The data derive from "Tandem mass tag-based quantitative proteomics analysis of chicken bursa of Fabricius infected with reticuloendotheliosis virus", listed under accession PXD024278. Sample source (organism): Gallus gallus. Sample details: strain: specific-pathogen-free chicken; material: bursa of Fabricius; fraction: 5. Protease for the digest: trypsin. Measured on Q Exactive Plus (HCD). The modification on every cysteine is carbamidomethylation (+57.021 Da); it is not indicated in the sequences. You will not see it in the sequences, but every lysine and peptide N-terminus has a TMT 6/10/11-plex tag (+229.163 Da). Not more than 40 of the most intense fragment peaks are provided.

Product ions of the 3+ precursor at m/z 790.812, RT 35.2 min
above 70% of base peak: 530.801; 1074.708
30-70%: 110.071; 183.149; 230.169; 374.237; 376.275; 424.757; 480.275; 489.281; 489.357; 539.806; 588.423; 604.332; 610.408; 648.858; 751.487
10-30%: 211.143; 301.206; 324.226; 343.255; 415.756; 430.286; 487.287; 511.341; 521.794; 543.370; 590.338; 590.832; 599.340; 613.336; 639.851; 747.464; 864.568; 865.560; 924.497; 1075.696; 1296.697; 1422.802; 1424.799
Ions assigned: {"376.275": "y1 +K", "489.357": "y2 +L", "588.423": "y3 +V", "751.487": "y4 +Y", "864.568": "y5 +L", "1074.708": "y7 +PI", "301.206": "b1 +A", "511.341": "b3 +PI", "610.408": "b4 +V", "747.464": "b5 +H", "374.237": "b5²⁺", "424.757": "b6²⁺ +T", "489.281": "b7²⁺ +E", "539.806": "b8²⁺ +T", "613.336": "b9²⁺ +F", "1296.697": "b10 +A", "648.858": "b10²⁺", "415.756": "b6-H2O²⁺", "480.275": "b7-H2O²⁺", "530.801": "b8-H2O²⁺", "604.332": "b9-H2O²⁺", "639.851": "b10-H2O²⁺", "183.149": "internal-PI-CO", "211.143": "internal-PI", "324.226": "internal-PIL", "487.287": "internal-PILY", "110.071": "immonium H", "230.169": "cleaved tag"}
Best match: APIVHTETFAPILYVLK
Assignment confidence: 99%
Modified residues: only the fixed ones
Monoisotopic mass: 2369.4128 Da
Bond coverage: 14 of 16
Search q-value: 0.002
Source protein: Alpha-aminoadipic semialdehyde dehydrogenase (ALDH7A1, A0A8V0X4A6)
Location: 418-434
Neutral mass: 2369.414 Da
Peptide ends: one end was not made by the enzyme
Order taken from the database: P2-I3, P11-I12